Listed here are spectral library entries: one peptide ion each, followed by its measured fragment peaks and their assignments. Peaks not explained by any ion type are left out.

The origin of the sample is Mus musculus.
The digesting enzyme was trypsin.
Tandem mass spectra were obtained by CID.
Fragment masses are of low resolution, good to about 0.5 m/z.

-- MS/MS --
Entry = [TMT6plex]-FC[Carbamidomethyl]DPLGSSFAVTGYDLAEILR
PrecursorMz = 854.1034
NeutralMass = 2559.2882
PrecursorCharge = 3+
| No. | MZ | int | label |
| ----- | ----- | ----- | ----- |
| 1 | 288.18 | 5.1 | y(2)+ |
| 2 | 401.31 | 11.2 | y(3)+ |
| 3 | 530.27 | 52.1 | y(4)+ |
| 4 | 531.17 | 17.4 | y(4)+ 13C |
| 5 | 601.15 | 17.2 | y(5)+ |
| 6 | 602.14 | 5.4 | y(5)+ 13C |
| 7 | 656.45 | 64.2 | b(10)++ |
| 8 | 706.08 | 75.7 | b(11)++ |
| 9 | 714.25 | 6.9 | y(6)+ |
| 10 | 734.59 | 5.4 | y(13)++ |
| 11 | 747.26 | 4.7 | b(12)-H2O++ |
| 12 | 756.52 | 90.6 | b(12)++ |
| 13 | 776.10 | 67.0 | b(13)-H2O++ |
| 14 | 785.07 | 4.6 | b(13)++ |
| 15 | 829.35 | 19.0 | y(7)+ |
| 16 | 830.42 | 9.5 | y(7)+ 13C |
| 17 | 866.39 | 8.5 | b(14)++ |
| 18 | 923.73 | 3.8 | b(15)++ |
| 19 | 980.68 | 34.4 | b(16)++ |
| 20 | 992.29 | 23.6 | y(8)+ |
| 21 | 1006.20 | 4.1 | b(7)+ |
| 22 | 1007.17 | 9.2 | b(17)-H2O++ |
| 23 | 1016.24 | 100.0 | b(17)++ |
| 24 | 1049.42 | 46.2 | y(9)+ |
| 25 | 1050.51 | 24.1 | y(9)+ 13C |
| 26 | 1080.62 | 20.0 | b(18)++ |
| 27 | 1137.17 | 42.6 | b(19)++ |
| 28 | 1150.37 | 22.6 | y(10)+ |
| 29 | 1151.35 | 12.9 | y(10)+ 13C |
| 30 | 1193.67 | 35.7 | b(20)++ |
| 31 | 1240.24 | 5.2 | b(9)+ |
| 32 | 1249.38 | 6.2 | y(11)+ |
| 33 | 1410.47 | 12.7 | b(11)+ |
| 34 | 1411.50 | 11.2 | b(11)+ 13C |
Certainty: 99%

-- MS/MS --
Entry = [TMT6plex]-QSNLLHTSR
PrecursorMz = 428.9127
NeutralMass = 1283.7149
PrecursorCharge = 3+
| No. | MZ | int | label |
| ----- | ----- | ----- | ----- |
| 1 | 250.53 | 18.9 | y(4)++ |
| 2 | 307.19 | 9.9 | y(5)++ |
| 3 | 336.64 | 13.5 | b(4)++ |
| 4 | 345.14 | 10.4 | y(3)-H2O+ |
| 5 | 363.08 | 23.3 | y(3)+ |
| 6 | 393.52 | 53.7 | b(5)++ |
| 7 | 417.11 | 6.2 | a(2)+ |
| 8 | 423.09 | 100.0 | prec-H2O+++ |
| 9 | 461.74 | 10.1 | b(6)++ |
| 10 | 500.14 | 64.6 | y(4)+ |
| 11 | 501.09 | 11.0 | y(4)+ 13C |
| 12 | 559.15 | 19.5 | b(3)+ |
| 13 | 560.15 | 4.4 | b(3)+ 13C |
| 14 | 613.15 | 10.7 | y(5)+ |
| 15 | 672.18 | 42.4 | b(4)+ |
| 16 | 673.29 | 8.1 | b(4)+ 13C |
| 17 | 785.25 | 19.5 | b(5)+ |
Certainty: 95%